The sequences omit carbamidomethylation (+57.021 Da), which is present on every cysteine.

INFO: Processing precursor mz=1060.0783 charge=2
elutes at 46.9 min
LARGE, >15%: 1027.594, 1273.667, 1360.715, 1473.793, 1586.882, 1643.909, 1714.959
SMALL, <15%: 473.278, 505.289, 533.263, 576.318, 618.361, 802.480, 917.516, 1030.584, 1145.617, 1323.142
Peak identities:
- 576.318: y5
- 802.480: y7 +LI
- 917.516: y8 +D
- 1030.584: y9 +I
- 1145.617: y10 +D
- 1273.667: y11 +Q
- 1360.715: y12 +S
- 1473.793: y13 +L
- 1586.882: y14 +I
- 1643.909: y15 +G
- 1714.959: y16 +A
- 533.263: b6
Matches:
1. YGLAAGILSQDIDLINTVSR: 0.99
Formula: C93H155N25O31
Monoisotopic mass: 2118.1321 Da
Error: +4.7 ppm
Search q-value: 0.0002

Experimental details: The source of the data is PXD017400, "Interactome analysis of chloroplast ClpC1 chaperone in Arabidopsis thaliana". The sample under study is from Arabidopsis thaliana. The sample: material: rosette leaf, StrepTactin affinity eluate. Proteolytic enzyme: trypsin. Data were collected on Q Exactive.